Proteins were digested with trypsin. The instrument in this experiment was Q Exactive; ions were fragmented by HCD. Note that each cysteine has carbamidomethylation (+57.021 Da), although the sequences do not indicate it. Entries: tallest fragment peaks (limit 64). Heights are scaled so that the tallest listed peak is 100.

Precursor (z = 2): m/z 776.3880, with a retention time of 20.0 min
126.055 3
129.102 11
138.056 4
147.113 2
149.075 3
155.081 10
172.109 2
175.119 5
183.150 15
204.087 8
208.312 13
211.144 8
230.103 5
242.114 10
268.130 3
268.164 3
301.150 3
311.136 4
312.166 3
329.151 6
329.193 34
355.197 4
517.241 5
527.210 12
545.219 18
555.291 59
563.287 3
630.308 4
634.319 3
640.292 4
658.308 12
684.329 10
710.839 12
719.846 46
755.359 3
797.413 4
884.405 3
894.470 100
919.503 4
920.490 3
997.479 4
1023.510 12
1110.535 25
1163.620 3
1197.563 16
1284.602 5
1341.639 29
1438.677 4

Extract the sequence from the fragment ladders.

The neutral mass is 1550.761 Da for the 2+ precursor at m/z 776.3880.

y series, read from the C-terminus, beginning at water plus a proton (19.018):
y1 175.119: +156.101 = R
y3 329.193: +154.074 = tentatively G + P, order unknown
y5 555.291: +226.098 = tentatively E + P, order unknown
y6 684.329: +129.038 = E
y7 797.413: +113.084 = L/I
y8 894.470: +97.057 = P
y9 1023.510: +129.040 = E
y10 1110.535: +87.025 = S
y11 1197.563: +87.028 = S
y12 1284.602: +87.039 = S
y13 1341.639: +57.037 = G
y14 1438.677: +97.038 = P
Going from the last y ion to the whole peptide (MH+): 113.09 = L/I

b series (read from the N-terminus; start 1.007, a proton):
b2 211.144: +210.137 = tentatively L/I + P, order unknown
b3 268.164: +57.020 = G
b4 355.197: +87.033 = S
b ion 658.308: +303.111 = an unresolved gap
b ion 755.359: +97.051 = P
b ion 997.479: +242.120 = tentatively E + L/I, or K + N, or N + Q, order unknown

Result: LPGSSSEPLE[gap 226.098][gap 154.074]R, incomplete where a mass is shown. Leu and Ile weigh the same, so both are written L.

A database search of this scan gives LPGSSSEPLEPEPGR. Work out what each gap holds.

PE weighs 226.095, for the gap of 226.098.
PG weighs 154.074, for the gap of 154.074.
The whole peptide comes to 1550.758 Da, against 1550.761 measured.

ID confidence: 99%
Peak annotations: 155.081 (int(PG)), 175.119 (y1), 183.150 (a2), 211.144 (b2), 242.114 (int(PGS)), 268.164 (b3), 312.166 (y3-17), 329.193 (y3), 355.197 (b4), 545.219 (int(PGSSSE)), 555.291 (y5), 630.308 (a7), 640.292 (b7-18), 658.308 (b7), 684.329 (y6), 710.839 (y14-18(2+)), 719.846 (y14(2+)), 755.359 (b8), 797.413 (y7), 894.470 (y8), 997.479 (b10), 1023.510 (y9), 1110.535 (y10), 1197.563 (y11), 1284.602 (y12), 1341.639 (y13), 1438.677 (y14)